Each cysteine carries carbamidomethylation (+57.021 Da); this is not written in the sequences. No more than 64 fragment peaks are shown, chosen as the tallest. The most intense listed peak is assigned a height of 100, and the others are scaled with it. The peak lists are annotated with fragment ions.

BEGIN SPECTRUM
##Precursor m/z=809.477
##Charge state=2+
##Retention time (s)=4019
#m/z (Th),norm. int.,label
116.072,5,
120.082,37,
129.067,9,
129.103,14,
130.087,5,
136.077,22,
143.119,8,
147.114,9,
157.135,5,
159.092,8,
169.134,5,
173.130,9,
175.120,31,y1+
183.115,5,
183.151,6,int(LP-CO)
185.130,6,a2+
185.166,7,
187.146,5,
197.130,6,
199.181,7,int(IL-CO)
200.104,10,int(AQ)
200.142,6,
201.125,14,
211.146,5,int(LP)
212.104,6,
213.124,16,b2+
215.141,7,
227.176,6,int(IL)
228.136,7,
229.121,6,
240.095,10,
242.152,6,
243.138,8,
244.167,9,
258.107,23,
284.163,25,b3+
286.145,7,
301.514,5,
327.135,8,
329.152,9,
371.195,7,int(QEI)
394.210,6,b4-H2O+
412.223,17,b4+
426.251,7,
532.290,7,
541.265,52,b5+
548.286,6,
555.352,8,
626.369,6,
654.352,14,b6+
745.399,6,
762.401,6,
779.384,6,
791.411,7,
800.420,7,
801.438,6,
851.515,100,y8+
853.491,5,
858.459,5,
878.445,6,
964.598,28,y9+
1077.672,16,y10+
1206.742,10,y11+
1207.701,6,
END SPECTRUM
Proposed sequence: (+27.99)-ALAQEILPQAPIAVR (0.90)
Matched intensity: 48%
Bonds covered: 7 of 14
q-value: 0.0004
Neutral mass: 1616.939 Da
Order not fixed by the main ion series: A1-L2, P8-V14

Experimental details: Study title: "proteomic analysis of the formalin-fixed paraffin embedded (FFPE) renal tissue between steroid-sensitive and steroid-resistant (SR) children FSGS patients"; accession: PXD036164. The sample is from Homo sapiens. Pediatric focal segmental glomerulosclerosis patients were compared by steroid response to find proteins and pathways linked to steroid resistance. Formalin-fixed paraffin-embedded renal biopsies from steroid-sensitive and steroid-resistant patients were profiled by label-free LC-MS/MS proteomics. Conditions of this sample: material: kidney biopsy, formalin-fixed paraffin-embedded; clinical group: focal segmental glomerulosclerosis (children). Protease used: trypsin. The mass spectrometer used was Q Exactive HF, with HCD as the fragmentation method.